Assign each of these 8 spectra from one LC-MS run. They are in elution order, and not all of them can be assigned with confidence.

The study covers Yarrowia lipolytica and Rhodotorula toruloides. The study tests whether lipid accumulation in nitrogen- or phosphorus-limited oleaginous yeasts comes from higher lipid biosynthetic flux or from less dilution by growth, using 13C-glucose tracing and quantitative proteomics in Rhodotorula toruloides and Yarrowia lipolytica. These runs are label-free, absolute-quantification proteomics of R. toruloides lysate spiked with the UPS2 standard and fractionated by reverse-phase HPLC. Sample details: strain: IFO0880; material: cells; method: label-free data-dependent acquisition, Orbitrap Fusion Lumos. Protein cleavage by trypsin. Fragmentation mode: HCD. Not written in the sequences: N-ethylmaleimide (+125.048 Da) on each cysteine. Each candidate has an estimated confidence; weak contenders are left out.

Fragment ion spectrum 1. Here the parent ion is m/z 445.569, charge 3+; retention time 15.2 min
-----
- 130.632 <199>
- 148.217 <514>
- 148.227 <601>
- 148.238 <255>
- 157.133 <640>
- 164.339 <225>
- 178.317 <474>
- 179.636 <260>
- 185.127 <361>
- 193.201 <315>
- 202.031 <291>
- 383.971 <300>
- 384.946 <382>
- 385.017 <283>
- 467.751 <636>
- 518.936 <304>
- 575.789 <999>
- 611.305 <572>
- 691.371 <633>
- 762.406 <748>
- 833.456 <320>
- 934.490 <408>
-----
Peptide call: LASETAASTEARK
How sure: probable
Intensity explained: 55% | Measured neutral mass: 1333.685 Da
What each peak is: 157.13 -> a2 | 185.13 -> b2 | 467.75 -> y9(2+) | 575.79 -> y11(2+) | 611.31 -> y12(2+) | 691.37 -> y6 | 762.41 -> y7 | 833.46 -> y8 | 934.49 -> y9

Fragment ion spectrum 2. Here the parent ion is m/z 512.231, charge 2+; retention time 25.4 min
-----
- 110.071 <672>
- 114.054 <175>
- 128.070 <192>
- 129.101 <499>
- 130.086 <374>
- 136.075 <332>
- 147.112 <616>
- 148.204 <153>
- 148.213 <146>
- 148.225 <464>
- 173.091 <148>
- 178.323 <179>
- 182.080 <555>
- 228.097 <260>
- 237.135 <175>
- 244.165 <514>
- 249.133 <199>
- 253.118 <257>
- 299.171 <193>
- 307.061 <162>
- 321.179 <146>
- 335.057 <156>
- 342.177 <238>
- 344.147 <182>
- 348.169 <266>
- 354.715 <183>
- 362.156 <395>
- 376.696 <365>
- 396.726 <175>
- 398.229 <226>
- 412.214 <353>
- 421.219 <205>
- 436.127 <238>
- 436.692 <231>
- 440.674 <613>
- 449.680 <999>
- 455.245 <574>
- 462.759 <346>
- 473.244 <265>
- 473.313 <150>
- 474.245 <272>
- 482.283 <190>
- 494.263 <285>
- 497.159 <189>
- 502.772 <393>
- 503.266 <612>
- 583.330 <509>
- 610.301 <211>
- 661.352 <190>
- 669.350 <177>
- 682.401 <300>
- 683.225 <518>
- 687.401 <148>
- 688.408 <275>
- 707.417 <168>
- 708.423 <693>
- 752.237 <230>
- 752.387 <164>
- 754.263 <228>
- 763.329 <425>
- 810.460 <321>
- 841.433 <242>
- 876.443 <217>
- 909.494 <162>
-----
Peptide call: no reliable match
Measured neutral mass: 1022.447 Da

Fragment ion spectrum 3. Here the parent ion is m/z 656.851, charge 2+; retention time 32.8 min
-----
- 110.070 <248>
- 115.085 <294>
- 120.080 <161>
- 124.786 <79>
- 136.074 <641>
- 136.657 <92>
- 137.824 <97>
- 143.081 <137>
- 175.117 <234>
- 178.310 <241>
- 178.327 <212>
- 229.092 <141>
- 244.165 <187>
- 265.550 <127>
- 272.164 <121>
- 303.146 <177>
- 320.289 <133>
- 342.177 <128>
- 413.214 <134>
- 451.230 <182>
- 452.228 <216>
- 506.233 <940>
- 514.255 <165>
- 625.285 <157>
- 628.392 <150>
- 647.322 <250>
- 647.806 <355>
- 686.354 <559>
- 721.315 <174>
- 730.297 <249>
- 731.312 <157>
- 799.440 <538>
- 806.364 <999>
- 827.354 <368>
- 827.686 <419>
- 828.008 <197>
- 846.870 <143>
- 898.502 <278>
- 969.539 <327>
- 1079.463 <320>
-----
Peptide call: GTGQAVLGGAQTPR
How sure: probable
Intensity explained: 20% | Measured neutral mass: 1311.687 Da
What each peak is: 175.12 -> y1 | 514.26 -> b6 | 686.35 -> y7 | 799.44 -> y8 | 898.50 -> y9 | 969.54 -> y10

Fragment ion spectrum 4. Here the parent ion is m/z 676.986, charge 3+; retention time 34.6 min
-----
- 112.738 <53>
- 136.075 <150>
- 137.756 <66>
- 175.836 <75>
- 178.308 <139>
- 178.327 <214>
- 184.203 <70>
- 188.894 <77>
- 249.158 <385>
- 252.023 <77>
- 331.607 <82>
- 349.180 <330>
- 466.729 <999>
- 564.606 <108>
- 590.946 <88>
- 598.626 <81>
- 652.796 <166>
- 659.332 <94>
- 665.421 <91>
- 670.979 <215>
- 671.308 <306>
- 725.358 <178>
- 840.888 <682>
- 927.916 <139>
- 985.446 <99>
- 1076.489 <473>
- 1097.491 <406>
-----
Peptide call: RVNPEEWADGRSPADSSR
How sure: uncertain
Measured neutral mass: 2027.936 Da
What each peak is: 349.18 -> y3 | 466.73 -> y9(2+) | 652.80 -> y12(2+) | 670.98 -> parent-H2O(3+) | 671.31 -> parent-NH3(3+) | 725.36 -> b6 | 840.89 -> b15(2+) | 927.92 -> b17(2+) | 1097.49 -> b9

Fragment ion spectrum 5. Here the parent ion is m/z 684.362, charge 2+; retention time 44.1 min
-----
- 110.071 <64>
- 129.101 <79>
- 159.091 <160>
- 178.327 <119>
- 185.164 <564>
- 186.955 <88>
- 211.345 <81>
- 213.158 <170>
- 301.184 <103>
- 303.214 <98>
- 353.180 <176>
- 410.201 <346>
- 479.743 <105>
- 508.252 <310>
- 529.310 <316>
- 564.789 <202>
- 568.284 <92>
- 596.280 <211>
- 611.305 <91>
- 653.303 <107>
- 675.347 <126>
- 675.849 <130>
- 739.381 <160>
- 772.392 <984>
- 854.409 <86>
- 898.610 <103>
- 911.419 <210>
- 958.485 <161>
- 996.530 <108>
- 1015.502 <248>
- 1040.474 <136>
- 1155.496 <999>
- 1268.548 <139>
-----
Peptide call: not identified
Measured neutral mass: 1366.709 Da

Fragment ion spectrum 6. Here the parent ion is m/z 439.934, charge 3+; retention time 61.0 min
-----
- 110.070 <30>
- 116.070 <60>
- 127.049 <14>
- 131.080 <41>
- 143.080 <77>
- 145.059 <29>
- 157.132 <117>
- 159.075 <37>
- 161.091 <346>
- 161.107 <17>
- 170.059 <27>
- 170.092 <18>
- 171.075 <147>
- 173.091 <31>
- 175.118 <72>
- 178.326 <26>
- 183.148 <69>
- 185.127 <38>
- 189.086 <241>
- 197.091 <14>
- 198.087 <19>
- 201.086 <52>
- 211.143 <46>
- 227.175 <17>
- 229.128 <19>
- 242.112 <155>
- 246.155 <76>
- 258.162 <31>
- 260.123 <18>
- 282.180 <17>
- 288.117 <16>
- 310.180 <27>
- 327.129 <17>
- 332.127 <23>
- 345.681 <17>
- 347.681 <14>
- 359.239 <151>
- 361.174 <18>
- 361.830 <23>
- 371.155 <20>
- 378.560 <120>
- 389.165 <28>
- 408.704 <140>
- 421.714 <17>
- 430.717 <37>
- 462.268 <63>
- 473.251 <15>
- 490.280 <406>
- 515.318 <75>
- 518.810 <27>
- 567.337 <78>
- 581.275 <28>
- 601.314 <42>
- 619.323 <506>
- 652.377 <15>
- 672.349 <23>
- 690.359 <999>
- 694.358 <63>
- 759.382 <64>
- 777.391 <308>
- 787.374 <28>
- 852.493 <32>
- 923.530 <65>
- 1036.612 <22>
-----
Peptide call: no peptide assigned
Measured neutral mass: 1316.780 Da

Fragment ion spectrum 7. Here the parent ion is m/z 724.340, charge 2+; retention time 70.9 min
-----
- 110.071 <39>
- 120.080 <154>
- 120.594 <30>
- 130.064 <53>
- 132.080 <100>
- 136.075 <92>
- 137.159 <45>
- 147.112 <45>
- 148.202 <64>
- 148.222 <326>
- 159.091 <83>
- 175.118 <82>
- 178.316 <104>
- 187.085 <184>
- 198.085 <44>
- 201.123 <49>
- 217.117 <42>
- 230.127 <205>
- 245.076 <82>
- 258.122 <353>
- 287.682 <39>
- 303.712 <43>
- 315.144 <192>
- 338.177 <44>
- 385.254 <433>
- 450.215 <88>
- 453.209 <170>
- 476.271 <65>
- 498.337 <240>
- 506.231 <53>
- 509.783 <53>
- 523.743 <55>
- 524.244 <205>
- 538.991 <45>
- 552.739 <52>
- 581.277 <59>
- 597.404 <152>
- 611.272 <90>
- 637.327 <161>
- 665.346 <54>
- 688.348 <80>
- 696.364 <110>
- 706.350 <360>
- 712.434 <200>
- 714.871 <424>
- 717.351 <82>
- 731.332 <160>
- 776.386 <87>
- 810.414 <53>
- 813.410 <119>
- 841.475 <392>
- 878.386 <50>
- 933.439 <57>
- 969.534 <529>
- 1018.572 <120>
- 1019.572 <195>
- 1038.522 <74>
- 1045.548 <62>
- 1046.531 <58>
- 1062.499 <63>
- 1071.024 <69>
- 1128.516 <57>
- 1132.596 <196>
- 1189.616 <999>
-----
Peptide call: unknown
Measured neutral mass: 1446.665 Da

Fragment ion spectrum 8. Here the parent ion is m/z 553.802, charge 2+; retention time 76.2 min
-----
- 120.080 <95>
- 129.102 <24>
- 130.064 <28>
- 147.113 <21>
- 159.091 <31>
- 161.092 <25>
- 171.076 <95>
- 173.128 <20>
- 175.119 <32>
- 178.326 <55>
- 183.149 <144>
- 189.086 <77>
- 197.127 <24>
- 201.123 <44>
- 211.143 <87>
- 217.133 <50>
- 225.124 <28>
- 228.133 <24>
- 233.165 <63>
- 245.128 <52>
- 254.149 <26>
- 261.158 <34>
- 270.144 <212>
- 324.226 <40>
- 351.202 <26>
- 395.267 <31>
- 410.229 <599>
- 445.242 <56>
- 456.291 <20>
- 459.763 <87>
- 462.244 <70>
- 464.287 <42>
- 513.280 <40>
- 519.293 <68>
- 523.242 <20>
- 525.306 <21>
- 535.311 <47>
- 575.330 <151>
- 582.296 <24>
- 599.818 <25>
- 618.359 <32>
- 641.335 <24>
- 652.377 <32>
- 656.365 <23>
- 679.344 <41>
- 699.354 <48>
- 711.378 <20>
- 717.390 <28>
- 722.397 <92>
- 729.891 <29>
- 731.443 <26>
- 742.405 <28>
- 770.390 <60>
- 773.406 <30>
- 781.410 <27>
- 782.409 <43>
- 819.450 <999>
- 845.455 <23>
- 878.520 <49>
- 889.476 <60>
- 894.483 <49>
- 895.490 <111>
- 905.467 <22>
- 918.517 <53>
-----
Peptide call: STVPFLTWR
How sure: probable
Intensity explained: 64% | Measured neutral mass: 1105.589 Da
What each peak is: 120.08 -> imm(F) | 159.09 -> imm(W) | 161.09 -> a2 | 171.08 -> b2-H2O | 173.13 -> int TV-CO | 175.12 -> y1 | 189.09 -> b2 | 197.13 -> int VP | 201.12 -> int TV | 217.13 -> int PF-CO | 233.17 -> int FL-CO | 245.13 -> int PF | 261.16 -> int FL | 270.14 -> b3-H2O | 410.23 -> y6(2+) | 445.24 -> int TVPF | 459.76 -> y7(2+) | 462.24 -> y3 | 575.33 -> y4 | 722.40 -> y5 | 819.45 -> y6 | 918.52 -> y7